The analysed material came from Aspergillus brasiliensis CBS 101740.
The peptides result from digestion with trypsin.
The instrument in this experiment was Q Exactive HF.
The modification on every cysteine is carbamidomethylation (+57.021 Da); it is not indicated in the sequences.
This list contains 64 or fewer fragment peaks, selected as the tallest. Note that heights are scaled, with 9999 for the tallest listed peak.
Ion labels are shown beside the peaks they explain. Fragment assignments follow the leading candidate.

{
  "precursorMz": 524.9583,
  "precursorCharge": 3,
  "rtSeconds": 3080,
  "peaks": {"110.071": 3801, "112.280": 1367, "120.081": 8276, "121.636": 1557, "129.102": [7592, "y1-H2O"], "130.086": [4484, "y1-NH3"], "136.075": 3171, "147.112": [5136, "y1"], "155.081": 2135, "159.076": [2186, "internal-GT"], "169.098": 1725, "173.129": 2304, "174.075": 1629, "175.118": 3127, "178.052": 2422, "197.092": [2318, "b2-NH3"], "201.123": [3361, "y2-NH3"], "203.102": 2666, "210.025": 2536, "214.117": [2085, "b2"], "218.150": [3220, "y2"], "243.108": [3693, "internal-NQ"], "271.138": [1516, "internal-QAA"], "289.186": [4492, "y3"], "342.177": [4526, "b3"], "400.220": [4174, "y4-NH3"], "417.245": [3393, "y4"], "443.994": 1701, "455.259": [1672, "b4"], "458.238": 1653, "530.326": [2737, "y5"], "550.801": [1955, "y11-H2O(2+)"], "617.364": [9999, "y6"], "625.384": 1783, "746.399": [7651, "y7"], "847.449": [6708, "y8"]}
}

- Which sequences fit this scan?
  VNQIGTLTESIQAAK
ID confidence: 99%

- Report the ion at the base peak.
  m/z: 617.364 | Ion: y6 | Description: the last 6 residues (SIQAAK), charge 1+